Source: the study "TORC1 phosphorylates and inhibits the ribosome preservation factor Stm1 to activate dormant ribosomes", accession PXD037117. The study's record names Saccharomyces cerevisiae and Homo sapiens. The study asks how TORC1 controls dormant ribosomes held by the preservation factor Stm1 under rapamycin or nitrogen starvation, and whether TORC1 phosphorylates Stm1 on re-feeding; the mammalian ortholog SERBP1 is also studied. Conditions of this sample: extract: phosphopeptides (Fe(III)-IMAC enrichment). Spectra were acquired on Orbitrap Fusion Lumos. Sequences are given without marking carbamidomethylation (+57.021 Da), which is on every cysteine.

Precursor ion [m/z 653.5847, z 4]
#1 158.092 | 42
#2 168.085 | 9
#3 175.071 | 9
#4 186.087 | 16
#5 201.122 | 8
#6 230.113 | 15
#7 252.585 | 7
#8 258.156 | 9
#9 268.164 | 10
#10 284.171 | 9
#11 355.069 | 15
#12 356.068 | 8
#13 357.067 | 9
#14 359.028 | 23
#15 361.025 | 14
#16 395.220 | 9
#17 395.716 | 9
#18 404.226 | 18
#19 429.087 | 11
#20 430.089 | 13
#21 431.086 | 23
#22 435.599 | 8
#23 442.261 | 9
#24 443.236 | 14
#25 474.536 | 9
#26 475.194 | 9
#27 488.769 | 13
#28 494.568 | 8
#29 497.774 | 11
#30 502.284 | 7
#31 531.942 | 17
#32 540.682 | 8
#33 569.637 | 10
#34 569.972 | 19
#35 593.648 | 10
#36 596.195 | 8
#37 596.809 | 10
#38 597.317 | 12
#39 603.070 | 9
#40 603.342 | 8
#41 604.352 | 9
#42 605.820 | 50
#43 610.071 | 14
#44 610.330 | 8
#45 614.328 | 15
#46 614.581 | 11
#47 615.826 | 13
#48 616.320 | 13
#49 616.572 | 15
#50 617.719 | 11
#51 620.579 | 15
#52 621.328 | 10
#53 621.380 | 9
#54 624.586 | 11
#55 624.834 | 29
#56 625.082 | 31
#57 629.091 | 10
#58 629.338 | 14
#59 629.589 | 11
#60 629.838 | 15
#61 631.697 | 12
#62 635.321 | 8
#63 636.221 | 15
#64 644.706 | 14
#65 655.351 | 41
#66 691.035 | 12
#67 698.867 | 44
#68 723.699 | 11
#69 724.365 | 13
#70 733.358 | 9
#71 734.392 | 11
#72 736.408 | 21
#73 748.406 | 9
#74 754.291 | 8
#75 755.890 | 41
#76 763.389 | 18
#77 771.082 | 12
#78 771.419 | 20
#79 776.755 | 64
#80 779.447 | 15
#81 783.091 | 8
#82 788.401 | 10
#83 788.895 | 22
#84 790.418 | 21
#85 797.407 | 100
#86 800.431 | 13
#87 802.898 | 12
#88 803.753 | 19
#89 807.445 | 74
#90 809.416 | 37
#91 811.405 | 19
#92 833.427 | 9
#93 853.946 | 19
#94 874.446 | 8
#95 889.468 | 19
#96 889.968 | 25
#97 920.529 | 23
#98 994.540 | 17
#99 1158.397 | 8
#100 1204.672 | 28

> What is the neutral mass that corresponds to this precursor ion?
Applying (m/z − 1.00728) × 4 yields 2610.310 Da.

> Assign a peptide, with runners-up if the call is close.
NATRPPVALT[Phospho]NSVSWRPEGITHK
ID confidence: high, 95%

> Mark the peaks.
797.407	y14-H3PO4++
807.445	b8
605.820	y10++
698.867	y12++
158.092	a2
755.890	y13++
655.351	y11++
809.416	y21+++
889.968	y16-H3PO4++ isotope
920.529	b9
736.408	b7
790.418	b8-NH3
889.468	y16-H3PO4++
853.946	y15-H3PO4++
404.226	b8++
186.087	b2
629.838	p-H3PO4++++ 3rd isotope
779.447	a8
629.338	p-H3PO4++++ isotope
443.236	b4
597.317	y10-H2O++ isotope
723.699	y19+++
629.589	p-H3PO4++++ 2nd isotope
629.091	p-H3PO4++++
268.164	int PVA
596.809	y10-H2O++
284.171	y2
395.220	b8-H2O++
395.716	b8-NH3++
258.156	int TR
635.321	int PEGITH
502.284	b10-H3PO4++

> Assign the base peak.
m/z 797.407, ion y14-H3PO4++, the last 14 residues (TNSVSWRPEGITHK), charge 2+ after loss of phosphoric acid.

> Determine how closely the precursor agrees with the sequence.
From the calculated m/z, 653.5840, an error of +1.1 ppm follows.

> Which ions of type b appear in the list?
b2, b4, b7, b8 and b9.